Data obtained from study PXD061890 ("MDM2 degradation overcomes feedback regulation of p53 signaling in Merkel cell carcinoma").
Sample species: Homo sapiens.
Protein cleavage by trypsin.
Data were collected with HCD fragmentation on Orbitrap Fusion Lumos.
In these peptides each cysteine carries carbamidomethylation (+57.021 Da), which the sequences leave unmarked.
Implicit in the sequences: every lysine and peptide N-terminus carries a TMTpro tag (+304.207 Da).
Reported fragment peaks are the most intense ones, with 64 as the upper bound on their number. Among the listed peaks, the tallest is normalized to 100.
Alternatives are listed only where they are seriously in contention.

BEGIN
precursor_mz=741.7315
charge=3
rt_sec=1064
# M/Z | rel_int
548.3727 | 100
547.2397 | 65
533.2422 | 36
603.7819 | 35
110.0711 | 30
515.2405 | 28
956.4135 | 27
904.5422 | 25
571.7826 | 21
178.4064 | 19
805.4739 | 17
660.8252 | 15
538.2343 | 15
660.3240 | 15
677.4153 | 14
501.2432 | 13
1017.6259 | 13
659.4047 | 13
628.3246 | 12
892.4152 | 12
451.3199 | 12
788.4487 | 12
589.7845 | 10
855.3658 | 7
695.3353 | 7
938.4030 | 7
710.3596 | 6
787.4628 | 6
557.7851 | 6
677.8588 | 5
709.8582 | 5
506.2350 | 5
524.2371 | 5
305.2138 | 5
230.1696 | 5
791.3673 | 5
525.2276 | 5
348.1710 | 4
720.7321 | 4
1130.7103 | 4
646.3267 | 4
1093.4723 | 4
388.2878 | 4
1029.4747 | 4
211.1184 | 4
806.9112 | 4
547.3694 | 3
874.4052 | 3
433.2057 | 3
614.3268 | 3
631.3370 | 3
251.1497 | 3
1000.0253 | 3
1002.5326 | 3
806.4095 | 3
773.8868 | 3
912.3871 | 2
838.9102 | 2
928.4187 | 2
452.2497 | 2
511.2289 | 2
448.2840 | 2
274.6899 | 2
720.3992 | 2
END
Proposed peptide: M[+15.9949]NECTHLIVQEPK (0.99)
Mods: oxidation on M1
Precursor mass error: +1.9 ppm
Share of listed intensity explained: 69%
Backbone bonds with an ion: 11 of 12
Protein: DNA topoisomerase 2-binding protein 1 (TOPBP1, Q92547)
Position in protein: 235-247
Neutral mass: 2222.173 Da
Residues the ladder does not order: N2-E3
Fragment annotation:
110.07	H immonium
251.15	internal-HL
274.69	y_2 2+
305.21	whole tag
451.32	y_1
452.25	b_1
538.23	b_6-H2O 2+
547.24	b_6 2+
548.37	y_2
603.78	b_7 2+
631.34	b_3-CH4SO
659.40	y_3-H2O
660.32	b_8 2+
660.83	b_8 2+ iso1
677.42	y_3
695.34	b_3
709.86	b_9 2+
710.36	b_9 2+ iso1
720.40	precursor-CH4SO 3+
720.73	precursor-CH4SO 3+ iso1
773.89	b_10 2+
787.46	y_4-H2O
788.45	y_4-NH3
791.37	b_4-CH4SO
805.47	y_4
855.37	b_4
892.42	b_5-CH4SO
904.54	y_5
928.42	a_5
938.40	b_5-H2O
956.41	b_5
1017.63	y_6
1029.47	b_6-CH4SO
1093.47	b_6
1130.71	y_7